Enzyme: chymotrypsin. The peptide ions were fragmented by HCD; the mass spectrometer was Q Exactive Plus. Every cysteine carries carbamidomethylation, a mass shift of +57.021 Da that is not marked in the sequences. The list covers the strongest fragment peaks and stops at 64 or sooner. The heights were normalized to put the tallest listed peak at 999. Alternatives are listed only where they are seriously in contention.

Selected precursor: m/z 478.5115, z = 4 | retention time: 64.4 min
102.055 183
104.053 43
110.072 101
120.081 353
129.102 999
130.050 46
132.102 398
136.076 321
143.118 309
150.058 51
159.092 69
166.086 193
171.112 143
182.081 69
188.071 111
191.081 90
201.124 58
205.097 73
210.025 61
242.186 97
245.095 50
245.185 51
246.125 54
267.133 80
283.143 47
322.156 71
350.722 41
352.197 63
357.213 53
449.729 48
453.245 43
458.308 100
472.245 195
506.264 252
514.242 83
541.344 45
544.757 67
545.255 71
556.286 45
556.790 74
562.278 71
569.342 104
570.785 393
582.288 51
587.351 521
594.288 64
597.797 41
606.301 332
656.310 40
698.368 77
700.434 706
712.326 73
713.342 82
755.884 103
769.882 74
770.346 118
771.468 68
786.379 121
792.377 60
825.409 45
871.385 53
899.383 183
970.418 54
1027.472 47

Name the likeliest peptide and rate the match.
{"IKN(deam)SRPEANEALERGLL": 0.85, "IKNSRPEAN(deam)EALERGLL": 0.15}

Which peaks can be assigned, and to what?
102.055 (E immonium), 132.102 (y1), 242.186 (b2), 245.185 (y2), 350.722 (y6^2), 357.213 (b3), 458.308 (y4), 506.264 (b9^2), 556.286 (b15^3), 569.342 (y5-H2O), 570.785 (b10^2), 587.351 (y5), 606.301 (b11^2), 700.434 (y6), 771.468 (y7), 825.409 (b15-NH3^2)

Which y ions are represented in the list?
y1, y2, y4, y5, y6 and y7.

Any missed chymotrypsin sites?
The enzyme failed to cut after L12 and L16, giving a count of 2.

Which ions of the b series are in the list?
b2, b3, b9, b10, b11 and b15.

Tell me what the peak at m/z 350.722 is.
Identity of m/z 350.722: y6^2 - the last 6 residues (LERGLL), charge 2+.